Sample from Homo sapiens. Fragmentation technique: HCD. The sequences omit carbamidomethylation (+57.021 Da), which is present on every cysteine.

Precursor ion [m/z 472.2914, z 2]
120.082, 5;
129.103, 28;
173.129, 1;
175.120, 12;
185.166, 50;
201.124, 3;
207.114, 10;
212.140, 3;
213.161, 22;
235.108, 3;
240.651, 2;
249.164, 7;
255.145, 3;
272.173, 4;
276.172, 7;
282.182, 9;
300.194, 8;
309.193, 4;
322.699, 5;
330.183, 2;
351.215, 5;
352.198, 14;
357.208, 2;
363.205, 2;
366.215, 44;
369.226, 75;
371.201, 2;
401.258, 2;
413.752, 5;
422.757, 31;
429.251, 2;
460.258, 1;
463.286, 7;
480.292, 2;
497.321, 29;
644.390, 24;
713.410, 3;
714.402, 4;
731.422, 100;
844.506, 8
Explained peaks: 175.120 y1; 272.173 y2; 369.226 y3; 497.321 y4; 249.164 y4++; 644.390 y5; 322.699 y5++; 731.422 y6; 366.215 y6++; 844.506 y7; 422.757 y7++; 213.161 b2; 300.194 b3; 255.145 y2-NH3; 351.215 y3-H2O; 352.198 y3-NH3; 480.292 y4-NH3; 240.651 y4-NH3++; 713.410 y6-H2O; 714.402 y6-NH3; 357.208 y6-H2O++; 413.752 y7-H2O++; 282.182 b3-H2O; 429.251 b4-H2O; 185.166 a2; 463.286 prec-H2O++; 173.129 int LS-CO; 201.124 int LS; 207.114 int SF-CO; 235.108 int SF; 276.172 int FK; 363.205 int SFK; 460.258 int SFKP; 120.082 imm(F)
Ranking: {"VLSFKPPR": "confident"}
Molecular formula: C45H74N12O10
Calculated mass: 942.5651 Da
Precursor mass error: +3.3 ppm
Bonds covered: 7 of 7
From protein: Mitogen-activated protein kinase 12 (MAPK12, P53778)
Protein positions: 348-355
Organism: Homo sapiens
Neutral mass: 942.568 Da
Stretches of unproven order: none